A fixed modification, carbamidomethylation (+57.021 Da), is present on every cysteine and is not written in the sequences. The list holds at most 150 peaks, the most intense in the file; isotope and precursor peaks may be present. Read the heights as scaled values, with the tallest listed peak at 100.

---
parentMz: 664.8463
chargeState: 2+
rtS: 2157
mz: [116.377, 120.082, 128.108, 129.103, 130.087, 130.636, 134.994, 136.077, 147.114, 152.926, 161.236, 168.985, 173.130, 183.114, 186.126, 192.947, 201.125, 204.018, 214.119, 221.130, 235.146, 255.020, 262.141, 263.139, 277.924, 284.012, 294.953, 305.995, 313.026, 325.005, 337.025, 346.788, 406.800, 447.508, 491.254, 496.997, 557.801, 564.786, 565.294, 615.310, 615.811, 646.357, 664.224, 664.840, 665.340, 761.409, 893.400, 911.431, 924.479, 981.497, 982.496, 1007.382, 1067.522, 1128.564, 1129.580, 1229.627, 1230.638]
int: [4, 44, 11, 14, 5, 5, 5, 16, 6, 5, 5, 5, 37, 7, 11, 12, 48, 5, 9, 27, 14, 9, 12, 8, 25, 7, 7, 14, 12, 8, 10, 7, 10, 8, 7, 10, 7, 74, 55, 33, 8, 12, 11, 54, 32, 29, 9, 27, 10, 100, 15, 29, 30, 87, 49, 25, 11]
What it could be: {"VTFGYEELKDK": 0.99}
Theoretical neutral mass: 1327.6660 Da
Precursor mass error: +9.1 ppm
Backbone bonds with an ion: 7 of 10
Protein: Serine protease FAM111A (FAM111A, Q96PZ2)
Protein positions: 410-420
Peak identities: Imm-F = 120.08, y1-H2O = 129.10, y1-NH3 = 130.09, Imm-Y = 136.08, y1 = 147.11, a2 = 173.13, b2-H2O = 183.11, b2 = 201.13, y2 = 262.14, y8(2+) = 491.25, y9(2+) = 564.79, y10(2+) = 615.31, y10(2+) M+1 = 615.81, precursor(2+) = 664.84, precursor(2+) M+1 = 665.34, y6 = 761.41, y7 = 924.48, y8 = 981.50, y8 M+1 = 982.50, y9 = 1128.56

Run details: This sample is of Homo sapiens origin. The proteins had been digested by trypsin. Which fragmentation method? HCD.